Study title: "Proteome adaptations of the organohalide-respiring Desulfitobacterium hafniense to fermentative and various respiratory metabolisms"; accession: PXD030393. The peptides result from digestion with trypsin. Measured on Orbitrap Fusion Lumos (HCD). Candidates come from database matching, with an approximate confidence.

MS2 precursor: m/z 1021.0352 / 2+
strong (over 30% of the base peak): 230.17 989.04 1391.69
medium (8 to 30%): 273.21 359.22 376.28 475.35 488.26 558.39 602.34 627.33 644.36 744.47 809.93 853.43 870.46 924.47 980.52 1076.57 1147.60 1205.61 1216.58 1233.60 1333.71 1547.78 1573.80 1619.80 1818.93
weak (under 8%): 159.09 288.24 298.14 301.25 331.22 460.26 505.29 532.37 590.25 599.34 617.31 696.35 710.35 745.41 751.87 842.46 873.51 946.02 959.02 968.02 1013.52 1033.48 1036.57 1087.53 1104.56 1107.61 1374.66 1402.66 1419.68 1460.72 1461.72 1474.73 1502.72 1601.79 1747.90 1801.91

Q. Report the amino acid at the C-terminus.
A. Lysine (K)

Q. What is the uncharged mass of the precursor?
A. 2040.056 Da; that is (m/z − 1.00728) times 2.

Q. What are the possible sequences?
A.
- [+229.1629]-EERPEAYEWM[+15.9949]VK[+229.1629] (0.99)

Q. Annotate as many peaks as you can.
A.
159.09: immonium W
230.17: cleaved tag
298.14: internal PEA
331.22: a(1)
359.22: b(1)
376.28: y(1)
460.26: a(2)
475.35: y(2)
488.26: b(2)
558.39: y(3)-CH4SO
590.25: internal PEAYE
617.31: b(8) 2+
627.33: b(3)-NH3
644.36: b(3)
710.35: b(9) 2+
744.47: y(4)-CH4SO
842.46: a(5)
853.43: b(5)-NH3
870.46: b(5)
873.51: y(5)-CH4SO
924.47: b(6)-NH3
989.04: parent-CH4SO 2+
1036.57: y(6)-CH4SO
1076.57: a(7)
1087.53: b(7)-NH3
1104.56: b(7)
1107.61: y(7)-CH4SO
1205.61: a(8)
1216.58: b(8)-NH3
1233.60: b(8)
1333.71: y(9)-CH4SO
1391.69: a(9)
1402.66: b(9)-NH3
1419.68: b(9)
1502.72: b(10)-CH4SO
1601.79: b(11)-CH4SO

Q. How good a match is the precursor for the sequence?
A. The calculated m/z equals 1021.0269; accordingly, the error equals +8.1 ppm.

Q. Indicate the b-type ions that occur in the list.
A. b1, b2, b3, b5, b7, b8 and b9.

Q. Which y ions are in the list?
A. y1 and y2.